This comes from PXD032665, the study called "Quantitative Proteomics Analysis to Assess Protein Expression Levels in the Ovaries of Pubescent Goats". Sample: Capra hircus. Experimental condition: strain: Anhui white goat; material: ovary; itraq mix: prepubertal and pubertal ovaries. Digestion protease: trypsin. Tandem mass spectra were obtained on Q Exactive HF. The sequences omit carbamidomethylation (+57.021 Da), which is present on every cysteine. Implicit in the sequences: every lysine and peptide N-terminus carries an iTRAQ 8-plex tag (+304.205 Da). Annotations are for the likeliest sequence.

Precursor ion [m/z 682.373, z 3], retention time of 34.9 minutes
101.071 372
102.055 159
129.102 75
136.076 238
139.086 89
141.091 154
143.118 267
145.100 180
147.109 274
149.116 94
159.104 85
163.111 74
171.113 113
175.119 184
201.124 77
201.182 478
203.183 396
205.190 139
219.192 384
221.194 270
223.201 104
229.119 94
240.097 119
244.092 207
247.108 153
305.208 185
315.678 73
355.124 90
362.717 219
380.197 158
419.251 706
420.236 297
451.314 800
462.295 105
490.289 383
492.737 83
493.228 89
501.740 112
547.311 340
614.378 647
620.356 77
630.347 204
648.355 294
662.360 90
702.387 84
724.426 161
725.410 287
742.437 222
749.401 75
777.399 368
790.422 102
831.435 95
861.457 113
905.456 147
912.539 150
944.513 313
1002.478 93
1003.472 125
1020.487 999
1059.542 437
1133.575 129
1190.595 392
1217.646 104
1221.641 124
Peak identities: 101.07 -> imm(Q), 102.06 -> imm(E), 136.08 -> imm(Y), 143.12 -> internal-LG-CO, 171.11 -> internal-LG, 201.12 -> internal-DL-CO, 229.12 -> internal-DL, 244.09 -> internal-QD, 419.25 -> b1, 451.31 -> y1, 462.30 -> a2, 490.29 -> b2, 547.31 -> b3, 614.38 -> y2, 630.35 -> b4-H2O, 648.36 -> b4, 724.43 -> y3-H2O, 725.41 -> y3-NH3, 742.44 -> y3, 749.40 -> a5, 777.40 -> b5, 905.46 -> b6, 912.54 -> y5, 1002.48 -> b7-H2O, 1020.49 -> b7, 1133.58 -> b8, 1190.60 -> b9
Likeliest peptide: NAGTEQDLGIQYK
Probability correct: 99%
Chemical formula: C75[13C]14H145N23[15N]2O29
Matched intensity: 56%
Cleavages seen: 12 of 12
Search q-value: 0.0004
Stretches of unproven order: none
Likely interfering peptide: DLEQAISQR, 2+, precursor 682.38. Ions: 175.12 -> y1, 662.36 -> b3, 702.39 -> y6, 790.42 -> b4, 861.46 -> b5, 944.51 -> y8